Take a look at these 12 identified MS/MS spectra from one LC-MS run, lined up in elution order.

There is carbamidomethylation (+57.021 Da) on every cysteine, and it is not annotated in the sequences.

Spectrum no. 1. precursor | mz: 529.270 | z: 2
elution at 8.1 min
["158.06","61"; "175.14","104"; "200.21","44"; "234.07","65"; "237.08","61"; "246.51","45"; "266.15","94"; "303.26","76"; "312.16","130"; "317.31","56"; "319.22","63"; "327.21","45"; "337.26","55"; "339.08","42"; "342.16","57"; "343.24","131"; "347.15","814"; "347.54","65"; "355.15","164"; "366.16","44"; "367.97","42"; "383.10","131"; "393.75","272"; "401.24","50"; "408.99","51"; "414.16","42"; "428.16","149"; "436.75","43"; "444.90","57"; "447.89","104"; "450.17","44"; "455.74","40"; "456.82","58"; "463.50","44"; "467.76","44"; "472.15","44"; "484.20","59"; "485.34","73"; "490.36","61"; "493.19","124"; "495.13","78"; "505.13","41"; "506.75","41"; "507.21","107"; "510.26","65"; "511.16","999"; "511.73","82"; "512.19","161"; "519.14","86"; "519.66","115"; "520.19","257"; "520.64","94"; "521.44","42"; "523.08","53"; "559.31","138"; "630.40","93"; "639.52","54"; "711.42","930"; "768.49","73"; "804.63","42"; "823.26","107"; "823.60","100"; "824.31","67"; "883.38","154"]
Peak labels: 158.06 [y1-NH3], 175.14 [y1], 347.15 [y3], 393.75 [y7 2+], 428.16 [b4], 520.19 [p-H2O 2+], 559.31 [y5], 630.40 [y6], 711.42 [b7], 768.49 [y7-H2O], 883.38 [b9]
Best candidate: VGDRAPDTAR
Match probability: 99%
Also possible: n/a
Mods: none
Neutral mass: 1056.525 Da
Order not shown by the fragments: V1-D3, P6-D7, T8-A9

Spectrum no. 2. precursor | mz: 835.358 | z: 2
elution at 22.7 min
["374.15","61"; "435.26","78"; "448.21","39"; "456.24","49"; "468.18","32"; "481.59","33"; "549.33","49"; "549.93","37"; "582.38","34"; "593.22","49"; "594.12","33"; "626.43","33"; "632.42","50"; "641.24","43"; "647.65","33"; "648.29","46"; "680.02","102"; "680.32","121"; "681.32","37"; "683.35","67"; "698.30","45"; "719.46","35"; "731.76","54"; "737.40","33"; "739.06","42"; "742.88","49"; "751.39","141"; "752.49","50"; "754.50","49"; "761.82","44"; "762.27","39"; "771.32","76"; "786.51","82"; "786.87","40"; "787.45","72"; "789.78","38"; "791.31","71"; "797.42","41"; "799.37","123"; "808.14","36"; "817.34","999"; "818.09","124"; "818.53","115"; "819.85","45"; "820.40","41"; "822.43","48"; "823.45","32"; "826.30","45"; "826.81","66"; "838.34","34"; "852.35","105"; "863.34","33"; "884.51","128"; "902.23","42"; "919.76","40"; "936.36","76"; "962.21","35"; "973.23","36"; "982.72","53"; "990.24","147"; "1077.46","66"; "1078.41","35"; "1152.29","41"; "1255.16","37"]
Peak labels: 593.22 [y5], 680.32 [y6], 681.32 [y6 iso1], 751.39 [y7], 752.49 [y7 iso1], 822.43 [y8], 823.45 [y8 iso1], 902.23 [b9-NH3], 936.36 [y9], 990.24 [b10], 1077.46 [b11], 1078.41 [b11 iso1]
Best candidate: ASETESENAASTETSR
Match probability: 99%
Also possible: n/a
Mods: none
Neutral mass: 1668.701 Da
Order not shown by the fragments: A1-E7, T12-R16

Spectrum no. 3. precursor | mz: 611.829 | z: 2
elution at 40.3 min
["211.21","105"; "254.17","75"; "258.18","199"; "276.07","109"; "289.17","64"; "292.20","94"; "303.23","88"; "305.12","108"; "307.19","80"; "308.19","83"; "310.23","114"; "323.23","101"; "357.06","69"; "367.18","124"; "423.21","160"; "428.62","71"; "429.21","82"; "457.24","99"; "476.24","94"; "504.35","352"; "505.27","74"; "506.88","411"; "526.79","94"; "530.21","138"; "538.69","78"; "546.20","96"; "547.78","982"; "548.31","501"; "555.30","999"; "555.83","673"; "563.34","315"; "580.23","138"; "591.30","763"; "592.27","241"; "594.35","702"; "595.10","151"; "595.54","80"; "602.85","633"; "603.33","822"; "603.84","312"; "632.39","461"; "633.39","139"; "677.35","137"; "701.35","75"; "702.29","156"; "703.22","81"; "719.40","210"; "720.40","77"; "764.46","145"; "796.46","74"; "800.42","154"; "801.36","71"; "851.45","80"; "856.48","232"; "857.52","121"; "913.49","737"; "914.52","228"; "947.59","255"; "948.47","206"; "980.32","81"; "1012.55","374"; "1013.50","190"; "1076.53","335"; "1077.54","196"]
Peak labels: 211.21 [b2], 258.18 [y2-H2O], 276.07 [y2], 292.20 [b3-H2O], 310.23 [b3], 367.18 [b4], 423.21 [y3], 428.62 [y7 2+], 457.24 [y8 2+], 476.24 [y4-H2O], 504.35 [b5], 505.27 [b5 iso1], 506.88 [y9 2+], 555.30 [y10 2+], 591.30 [y5], 592.27 [y5 iso1], 603.33 [p-H2O 2+], 632.39 [b6], 633.39 [b6 iso1], 701.35 [y6-H2O], 719.40 [y6], 720.40 [y6 iso1], 800.42 [b8], 801.36 [b8 iso1], 856.48 [y7], 857.52 [y7 iso1], 913.49 [y8], 914.52 [y8 iso1], 947.59 [b9], 1012.55 [y9], 1013.50 [y9 iso1], 1076.53 [b10], 1077.54 [b10 iso1]
Best candidate: LPVGHQPAFEK
Match probability: 99%
Also possible: n/a
Mods: none
Neutral mass: 1221.643 Da
Order not shown by the fragments: P7-A8

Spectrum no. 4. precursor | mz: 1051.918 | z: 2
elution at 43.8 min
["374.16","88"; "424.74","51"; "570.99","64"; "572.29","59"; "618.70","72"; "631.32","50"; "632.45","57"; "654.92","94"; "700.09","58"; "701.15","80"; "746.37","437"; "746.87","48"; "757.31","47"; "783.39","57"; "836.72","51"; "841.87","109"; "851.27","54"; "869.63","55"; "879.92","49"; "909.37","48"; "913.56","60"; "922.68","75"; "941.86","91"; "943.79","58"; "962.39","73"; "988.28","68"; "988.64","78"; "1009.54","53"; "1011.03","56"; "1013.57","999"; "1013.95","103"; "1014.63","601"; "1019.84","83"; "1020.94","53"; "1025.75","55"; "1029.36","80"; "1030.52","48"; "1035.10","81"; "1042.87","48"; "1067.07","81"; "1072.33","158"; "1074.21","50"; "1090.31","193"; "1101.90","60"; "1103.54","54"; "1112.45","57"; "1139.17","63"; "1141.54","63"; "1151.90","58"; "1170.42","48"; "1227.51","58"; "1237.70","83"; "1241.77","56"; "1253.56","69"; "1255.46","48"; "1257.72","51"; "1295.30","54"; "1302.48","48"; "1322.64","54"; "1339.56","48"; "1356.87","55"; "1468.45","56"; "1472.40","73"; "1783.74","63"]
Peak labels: 572.29 [b5-NH3], 631.32 [y5], 701.15 [b6-NH3], 746.37 [y6], 962.39 [b8], 1013.57 [y9], 1072.33 [b9-H2O], 1090.31 [b9], 1141.54 [y10], 1170.42 [b10-NH3], 1339.56 [b12-H2O], 1472.40 [b13], 1783.74 [b16-NH3]
Best candidate: QDDDDEEDQPAVDQAEQR
Match probability: 90%
Also possible: n/a
Mods: none
Neutral mass: 2101.821 Da
Order not shown by the fragments: Q1-D8, P10-V12, Q14-R18

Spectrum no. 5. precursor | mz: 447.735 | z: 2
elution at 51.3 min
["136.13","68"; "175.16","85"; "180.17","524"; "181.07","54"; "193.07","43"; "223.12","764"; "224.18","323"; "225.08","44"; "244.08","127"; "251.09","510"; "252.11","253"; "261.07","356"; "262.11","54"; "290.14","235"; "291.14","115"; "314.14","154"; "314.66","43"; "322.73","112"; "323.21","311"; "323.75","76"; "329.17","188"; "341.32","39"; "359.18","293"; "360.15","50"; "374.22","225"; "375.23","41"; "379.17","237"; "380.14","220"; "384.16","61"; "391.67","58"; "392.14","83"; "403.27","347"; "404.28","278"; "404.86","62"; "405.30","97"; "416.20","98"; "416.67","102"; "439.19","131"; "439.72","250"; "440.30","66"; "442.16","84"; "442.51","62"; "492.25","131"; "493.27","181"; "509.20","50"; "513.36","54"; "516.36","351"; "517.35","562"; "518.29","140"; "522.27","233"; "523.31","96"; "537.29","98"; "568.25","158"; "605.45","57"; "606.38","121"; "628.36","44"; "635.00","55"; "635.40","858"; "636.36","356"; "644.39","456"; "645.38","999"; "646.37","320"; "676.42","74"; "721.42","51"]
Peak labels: 136.13 [imm Y], 175.16 [y1], 223.12 [a2], 251.09 [b2], 290.14 [y2], 322.73 [y5 2+], 379.17 [b3], 403.27 [y3], 492.25 [b4], 516.36 [y4], 605.45 [b5], 644.39 [y5]
Best candidate: SYQILDR
Match probability: 99%
Also possible: n/a
Mods: none
Neutral mass: 893.455 Da
Order not shown by the fragments: S1-Y2

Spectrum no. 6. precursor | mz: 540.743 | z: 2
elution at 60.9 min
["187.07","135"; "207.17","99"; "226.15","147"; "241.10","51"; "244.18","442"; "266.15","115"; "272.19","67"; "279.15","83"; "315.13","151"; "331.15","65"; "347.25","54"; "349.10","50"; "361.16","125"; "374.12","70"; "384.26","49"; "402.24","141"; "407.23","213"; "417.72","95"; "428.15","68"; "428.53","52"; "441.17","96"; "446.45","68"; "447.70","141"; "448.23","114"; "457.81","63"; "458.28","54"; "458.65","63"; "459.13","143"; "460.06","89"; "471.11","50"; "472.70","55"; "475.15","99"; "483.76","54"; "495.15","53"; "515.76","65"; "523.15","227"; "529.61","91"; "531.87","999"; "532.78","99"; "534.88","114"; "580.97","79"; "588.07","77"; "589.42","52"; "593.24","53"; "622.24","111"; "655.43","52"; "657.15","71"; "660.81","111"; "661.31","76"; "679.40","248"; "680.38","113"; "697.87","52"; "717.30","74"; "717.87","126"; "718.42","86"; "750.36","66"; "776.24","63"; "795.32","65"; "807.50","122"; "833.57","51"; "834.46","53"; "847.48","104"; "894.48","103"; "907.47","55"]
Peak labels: 187.07 [b2], 331.15 [b4], 361.16 [y2], 384.26 [b5-H2O], 402.24 [b5], 441.17 [b6-H2O], 447.70 [y8 2+], 458.28 [y3-NH3], 459.13 [b6], 475.15 [y3], 531.87 [p-H2O 2+], 622.24 [y4], 679.40 [y5], 680.38 [y5 iso1], 750.36 [y6], 807.50 [y7], 894.48 [y8]
Best candidate: GESGAGFNWR
Match probability: 99%
Also possible: n/a
Mods: none
Neutral mass: 1079.471 Da
Order not shown by the fragments: G1-E2, W9-R10

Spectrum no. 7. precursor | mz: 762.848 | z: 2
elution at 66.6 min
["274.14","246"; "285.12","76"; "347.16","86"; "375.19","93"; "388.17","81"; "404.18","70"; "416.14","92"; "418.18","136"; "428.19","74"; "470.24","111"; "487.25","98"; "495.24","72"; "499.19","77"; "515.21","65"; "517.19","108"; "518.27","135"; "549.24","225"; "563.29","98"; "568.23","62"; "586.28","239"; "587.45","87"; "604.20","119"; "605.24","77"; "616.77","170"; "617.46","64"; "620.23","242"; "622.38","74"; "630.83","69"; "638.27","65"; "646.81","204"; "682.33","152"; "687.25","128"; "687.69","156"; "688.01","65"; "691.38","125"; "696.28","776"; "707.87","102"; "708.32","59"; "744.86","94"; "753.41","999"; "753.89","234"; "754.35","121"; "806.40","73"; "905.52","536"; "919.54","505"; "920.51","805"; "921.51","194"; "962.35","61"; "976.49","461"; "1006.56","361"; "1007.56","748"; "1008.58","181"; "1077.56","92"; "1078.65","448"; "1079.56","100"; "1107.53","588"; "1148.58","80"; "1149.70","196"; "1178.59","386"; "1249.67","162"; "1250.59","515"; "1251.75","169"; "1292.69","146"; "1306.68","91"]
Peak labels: 347.16 [y3], 418.18 [y4], 549.24 [y5], 563.29 [b5], 620.23 [y6], 646.81 [b12 2+], 691.38 [b6], 696.28 [b13 2+], 753.41 [p-H2O 2+], 806.40 [b7], 905.52 [b8], 962.35 [y9], 976.49 [b9], 1107.53 [b10], 1178.59 [b11], 1292.69 [b12]
Best candidate: GKFTEQDVAMANVD
Match probability: 99%
Also possible: n/a
Mods: none
Neutral mass: 1523.681 Da
Order not shown by the fragments: G1-E5

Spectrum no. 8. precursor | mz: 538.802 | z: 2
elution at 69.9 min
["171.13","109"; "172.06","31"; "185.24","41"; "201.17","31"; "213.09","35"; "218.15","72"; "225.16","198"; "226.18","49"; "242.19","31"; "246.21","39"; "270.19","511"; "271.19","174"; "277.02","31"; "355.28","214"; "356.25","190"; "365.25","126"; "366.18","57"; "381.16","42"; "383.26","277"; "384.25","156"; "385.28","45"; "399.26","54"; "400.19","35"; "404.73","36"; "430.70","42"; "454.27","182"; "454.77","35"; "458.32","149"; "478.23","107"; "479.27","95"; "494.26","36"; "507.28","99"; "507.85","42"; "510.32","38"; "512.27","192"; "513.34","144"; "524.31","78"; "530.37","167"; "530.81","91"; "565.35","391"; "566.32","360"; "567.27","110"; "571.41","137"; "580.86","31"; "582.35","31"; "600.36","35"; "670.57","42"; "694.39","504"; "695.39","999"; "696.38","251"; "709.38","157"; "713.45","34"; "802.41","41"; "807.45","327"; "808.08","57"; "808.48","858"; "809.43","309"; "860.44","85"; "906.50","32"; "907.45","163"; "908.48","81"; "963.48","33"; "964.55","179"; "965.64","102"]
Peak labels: 171.13 [b2], 201.17 [y2-NH3], 218.15 [y2], 242.19 [a3], 270.19 [b3], 355.28 [a4], 365.25 [y3 or b4-H2O], 383.26 [b4], 478.23 [y4], 494.26 [b5-H2O], 512.27 [b5], 565.35 [y5], 571.41 [a6], 694.39 [y6], 807.45 [y7], 906.50 [y8], 963.48 [y9]
Best candidate: IGVIESLM[+15.9949]AK
Match probability: 99%
Also possible: n/a
Mods: oxidation on M8
Neutral mass: 1075.589 Da
Order not shown by the fragments: L7-M8, A9-K10

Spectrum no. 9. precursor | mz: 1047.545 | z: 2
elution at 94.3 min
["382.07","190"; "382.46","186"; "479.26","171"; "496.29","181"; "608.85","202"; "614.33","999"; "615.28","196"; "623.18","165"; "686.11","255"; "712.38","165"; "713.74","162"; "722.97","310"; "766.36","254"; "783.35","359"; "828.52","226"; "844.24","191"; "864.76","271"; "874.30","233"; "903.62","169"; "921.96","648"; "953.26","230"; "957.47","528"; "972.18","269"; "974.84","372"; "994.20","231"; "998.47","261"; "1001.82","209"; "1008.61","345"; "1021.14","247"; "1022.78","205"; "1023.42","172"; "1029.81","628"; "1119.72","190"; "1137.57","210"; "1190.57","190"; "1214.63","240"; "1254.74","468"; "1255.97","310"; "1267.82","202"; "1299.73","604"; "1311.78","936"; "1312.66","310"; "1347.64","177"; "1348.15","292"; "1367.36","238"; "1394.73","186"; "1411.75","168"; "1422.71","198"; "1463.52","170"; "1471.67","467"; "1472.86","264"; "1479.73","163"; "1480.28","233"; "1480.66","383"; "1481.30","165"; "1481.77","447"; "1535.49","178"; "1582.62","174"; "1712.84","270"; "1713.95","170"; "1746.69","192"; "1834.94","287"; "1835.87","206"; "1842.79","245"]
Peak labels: 382.07 [b4], 614.33 [y6], 615.28 [y6 iso1], 623.18 [b6], 766.36 [b7-NH3], 783.35 [b7], 828.52 [y8], 957.47 [y9], 1137.57 [b11], 1254.74 [y12], 1311.78 [y13], 1312.66 [y13 iso1], 1471.67 [y14], 1472.86 [y14 iso1], 1480.66 [b14], 1712.84 [y16], 1713.95 [y16 iso1], 1834.94 [b18], 1835.87 [b18 iso1]
Best candidate: NPAVLQCGPSLETLGPAEIK
Match probability: 90%
Also possible: n/a
Mods: only the fixed ones
Neutral mass: 2093.075 Da
Order not shown by the fragments: N1-V4, L5-Q6, P9-L11, T13-L14, G15-E18, I19-K20

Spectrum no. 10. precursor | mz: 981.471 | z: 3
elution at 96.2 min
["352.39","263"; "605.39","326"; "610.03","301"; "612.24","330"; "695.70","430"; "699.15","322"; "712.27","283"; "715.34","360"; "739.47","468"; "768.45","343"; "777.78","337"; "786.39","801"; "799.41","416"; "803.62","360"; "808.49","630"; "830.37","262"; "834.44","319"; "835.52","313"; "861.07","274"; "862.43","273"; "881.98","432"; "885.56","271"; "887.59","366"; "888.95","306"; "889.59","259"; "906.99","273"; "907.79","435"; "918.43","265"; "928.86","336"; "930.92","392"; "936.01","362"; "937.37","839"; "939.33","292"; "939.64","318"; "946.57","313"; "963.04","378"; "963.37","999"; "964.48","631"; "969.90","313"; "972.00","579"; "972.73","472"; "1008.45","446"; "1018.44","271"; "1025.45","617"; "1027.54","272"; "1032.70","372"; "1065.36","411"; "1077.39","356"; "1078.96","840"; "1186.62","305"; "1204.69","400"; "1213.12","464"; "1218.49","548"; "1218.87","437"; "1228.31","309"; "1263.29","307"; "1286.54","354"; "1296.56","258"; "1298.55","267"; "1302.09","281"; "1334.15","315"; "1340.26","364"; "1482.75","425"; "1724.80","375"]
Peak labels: 610.03 [y12 2+], 699.15 [b17 2+], 715.34 [b8], 786.39 [b9], 808.49 [y8], 930.92 [y19 2+], 937.37 [y9], 1008.45 [y10], 1025.45 [b12], 1078.96 [y23 2+], 1218.49 [y12], 1302.09 [b30-H2O 2+], 1724.80 [b20]
Best candidate: SLALDGSAAPAAGGGAEQAEPIAEGGDGSIFR
Match probability: 90%
Also possible: n/a
Mods: none
Neutral mass: 2941.391 Da
Order not shown by the fragments: S1-A8, P10-A12, G14-E17, Q18-E20, P21-I22, G25-R32

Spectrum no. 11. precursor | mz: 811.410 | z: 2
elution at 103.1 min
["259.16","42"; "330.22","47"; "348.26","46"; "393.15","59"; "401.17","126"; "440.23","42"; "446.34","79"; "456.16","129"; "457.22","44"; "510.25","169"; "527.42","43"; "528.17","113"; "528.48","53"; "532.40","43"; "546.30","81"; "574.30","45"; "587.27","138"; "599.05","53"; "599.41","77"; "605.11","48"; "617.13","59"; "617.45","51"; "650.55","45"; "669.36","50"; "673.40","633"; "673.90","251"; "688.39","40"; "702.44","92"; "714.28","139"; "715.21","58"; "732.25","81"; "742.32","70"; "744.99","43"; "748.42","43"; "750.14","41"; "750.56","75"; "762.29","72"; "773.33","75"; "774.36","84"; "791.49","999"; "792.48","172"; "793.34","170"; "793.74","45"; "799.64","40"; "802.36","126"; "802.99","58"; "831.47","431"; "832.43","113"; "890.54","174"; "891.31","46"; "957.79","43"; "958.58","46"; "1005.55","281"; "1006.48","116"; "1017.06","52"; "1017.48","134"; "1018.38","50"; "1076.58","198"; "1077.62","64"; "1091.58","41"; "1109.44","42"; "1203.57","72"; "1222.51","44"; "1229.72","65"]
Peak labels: 259.16 [b2-H2O], 393.15 [y3], 528.17 [b5-H2O], 546.30 [b5], 574.30 [y11 2+], 599.41 [b6-H2O], 617.45 [b6], 673.40 [y13 2+], 714.28 [b7-H2O], 715.21 [b7-H2O iso1], 732.25 [b7], 774.36 [y7-NH3], 791.49 [y7], 792.48 [y7 iso1], 802.36 [p-H2O 2+], 831.47 [b8], 832.43 [b8 iso1], 890.54 [y8], 1005.55 [y9], 1006.48 [y9 iso1], 1076.58 [y10], 1077.62 [y10 iso1], 1229.72 [b12]
Best candidate: EFPTAADVPSTLFAR
Match probability: 99%
Also possible: n/a
Mods: none
Neutral mass: 1620.805 Da
Order not shown by the fragments: E1-F2, P3-T4, P9-L12, F13-R15

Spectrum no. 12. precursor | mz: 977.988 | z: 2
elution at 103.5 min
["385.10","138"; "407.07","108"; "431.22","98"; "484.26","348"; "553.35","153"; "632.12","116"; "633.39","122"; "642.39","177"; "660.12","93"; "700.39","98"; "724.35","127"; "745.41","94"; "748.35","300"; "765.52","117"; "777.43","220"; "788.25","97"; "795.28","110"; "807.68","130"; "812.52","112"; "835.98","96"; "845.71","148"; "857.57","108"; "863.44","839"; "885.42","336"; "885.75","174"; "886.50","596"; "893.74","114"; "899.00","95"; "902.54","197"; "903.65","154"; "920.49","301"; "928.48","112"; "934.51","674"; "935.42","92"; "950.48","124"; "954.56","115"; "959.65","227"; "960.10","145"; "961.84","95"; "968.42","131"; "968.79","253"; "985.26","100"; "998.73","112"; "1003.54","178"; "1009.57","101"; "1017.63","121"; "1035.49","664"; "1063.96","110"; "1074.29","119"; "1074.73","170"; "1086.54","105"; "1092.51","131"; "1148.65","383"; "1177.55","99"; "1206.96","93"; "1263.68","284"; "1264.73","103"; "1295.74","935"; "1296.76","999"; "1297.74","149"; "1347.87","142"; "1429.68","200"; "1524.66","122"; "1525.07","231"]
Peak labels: 431.22 [b4], 642.39 [b6-H2O], 748.35 [y8], 812.52 [y16 2+], 863.44 [y9], 902.54 [b8-H2O], 920.49 [b8], 934.51 [y10], 935.42 [y10 iso1], 1003.54 [b9-H2O], 1035.49 [y11], 1092.51 [b10], 1148.65 [y12], 1295.74 [y13], 1524.66 [y15]
Best candidate: MTVVTQFLTADGTDSGALK
Match probability: 99%
Also possible: n/a
Mods: none
Neutral mass: 1953.961 Da
Order not shown by the fragments: M1-V3, T5-Q6, G12-K19

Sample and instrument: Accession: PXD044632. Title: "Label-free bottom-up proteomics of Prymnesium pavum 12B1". The sample analysed here came from Prymnesium parvum. Sample conditions: strain: 12B1; material: lyophilized cell pellet; extract: tryptic peptides (urea/SDS lysate). Peptides were generated by digestion with trypsin. Instrument: Orbitrap Fusion, CID. The fragment scans are low resolution (about ±0.5 m/z).